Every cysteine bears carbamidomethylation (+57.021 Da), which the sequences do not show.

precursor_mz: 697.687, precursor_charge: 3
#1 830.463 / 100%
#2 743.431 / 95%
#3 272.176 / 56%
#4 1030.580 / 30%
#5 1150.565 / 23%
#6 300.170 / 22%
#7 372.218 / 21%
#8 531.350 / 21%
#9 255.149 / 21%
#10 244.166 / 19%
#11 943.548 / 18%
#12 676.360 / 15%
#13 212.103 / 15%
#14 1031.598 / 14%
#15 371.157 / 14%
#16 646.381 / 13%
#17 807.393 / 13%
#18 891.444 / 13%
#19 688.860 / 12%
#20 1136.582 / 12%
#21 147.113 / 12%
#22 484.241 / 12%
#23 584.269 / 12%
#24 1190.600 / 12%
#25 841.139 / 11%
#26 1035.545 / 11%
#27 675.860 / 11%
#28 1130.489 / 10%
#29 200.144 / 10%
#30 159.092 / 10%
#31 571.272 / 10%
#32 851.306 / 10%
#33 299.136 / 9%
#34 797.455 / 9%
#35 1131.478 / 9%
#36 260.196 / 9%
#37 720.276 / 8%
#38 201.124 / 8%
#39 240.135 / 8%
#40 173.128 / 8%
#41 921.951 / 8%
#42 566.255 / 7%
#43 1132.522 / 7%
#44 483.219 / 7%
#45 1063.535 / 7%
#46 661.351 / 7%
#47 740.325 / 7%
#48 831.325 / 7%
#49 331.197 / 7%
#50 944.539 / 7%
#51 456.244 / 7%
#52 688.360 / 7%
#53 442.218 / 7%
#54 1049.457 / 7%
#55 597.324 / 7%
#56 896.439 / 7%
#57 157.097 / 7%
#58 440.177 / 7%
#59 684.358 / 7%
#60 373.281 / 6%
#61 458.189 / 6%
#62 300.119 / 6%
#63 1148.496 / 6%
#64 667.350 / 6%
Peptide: WLPNSTTTCSLSPDSAILK, 99%
Modified residues: only the fixed ones; Elemental formula: C91H147N23O31S; Intensity explained: 59%; Bonds covered: 11 of 18; Protein: Zinc finger protein 827 (ZNF827, Q17R98); Protein positions: 196-214; Taxon: Homo sapiens; Order taken from the database: W1-L2, P3-T8, S15-A16
Identified fragments:
y1	147.113
imm(W)	159.092
internal SL-CO	173.128
internal SL	201.124
internal PN	212.103
y2	260.196
a2	272.176
internal PNS	299.136
internal SPD	300.119
b2	300.170
internal PDSA	371.157
y7^2+	372.218
y3	373.281
internal PDSAI	484.241
y5	531.350
internal PDSAIL	597.324
y6	646.381
y7	743.431
y8	830.463
y17^2+	896.439
y9	943.548
y10	1030.580
b10-H2O	1130.489
b10-NH3	1131.478
b10	1148.496
y11	1190.600

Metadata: The sample derives from Homo sapiens. Recorded for this sample: strain: U2OS; treatment: untreated; time: 0 h; extract: His10-SUMO-2 conjugate purification (denaturing). The proteins had been digested by trypsin. Fragmentation technique: HCD.